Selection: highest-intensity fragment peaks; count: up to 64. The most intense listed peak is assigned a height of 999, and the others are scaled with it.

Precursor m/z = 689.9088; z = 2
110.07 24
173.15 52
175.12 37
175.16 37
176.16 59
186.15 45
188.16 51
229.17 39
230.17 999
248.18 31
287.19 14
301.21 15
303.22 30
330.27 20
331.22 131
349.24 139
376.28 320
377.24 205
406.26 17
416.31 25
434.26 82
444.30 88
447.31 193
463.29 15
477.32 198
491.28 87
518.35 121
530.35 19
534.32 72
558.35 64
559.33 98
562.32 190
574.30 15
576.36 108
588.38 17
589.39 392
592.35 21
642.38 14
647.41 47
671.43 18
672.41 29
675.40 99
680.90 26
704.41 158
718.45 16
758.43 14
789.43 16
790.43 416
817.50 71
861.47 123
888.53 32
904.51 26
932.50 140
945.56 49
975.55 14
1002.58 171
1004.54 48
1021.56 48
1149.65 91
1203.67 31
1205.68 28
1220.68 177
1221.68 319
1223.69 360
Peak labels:
m/z 230.17: intact tag
m/z 349.24: a(1)
m/z 376.28: y(1)
m/z 377.24: b(1)
m/z 406.26: a(2)
m/z 434.26: b(2)
m/z 447.31: y(2)
m/z 463.29: a(3)
m/z 491.28: b(3)
m/z 518.35: y(3)
m/z 534.32: a(4)
m/z 562.32: b(4)
m/z 589.39: y(4)
m/z 647.41: a(5)
m/z 675.40: b(5)
m/z 680.90: parent-H2O²⁺
m/z 704.41: y(5)
m/z 790.43: b(6)
m/z 817.50: y(6)
m/z 861.47: b(7)
m/z 888.53: y(7)
m/z 904.51: a(8)
m/z 932.50: b(8)
m/z 945.56: y(8)
m/z 1002.58: y(9)
Putative peptide: [TMT6plex]-FGGALDAAAK[TMT6plex] 0.99
Mods: a TMT 6/10/11-plex tag on the N-terminus and a TMT 6/10/11-plex tag on K10; Error: +0.6 ppm; Bonds covered: 9 of 9; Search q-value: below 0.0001; Source protein: ATP-citrate synthase (Acly, P16638); Observed mass: 1377.803 Da

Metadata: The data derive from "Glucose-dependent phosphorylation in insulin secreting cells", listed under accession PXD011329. Sample origin: Rattus norvegicus. Sample conditions: strain: INS-1E; material: cell lysate; medium: Krebs-Ringer bicarbonate HEPES buffer; multiplexed conditions: high glucose 16.7 mM and low glucose 2.5 mM at 5, 30 and 60 min. Protease used: trypsin. Data were collected on LTQ Orbitrap Elite.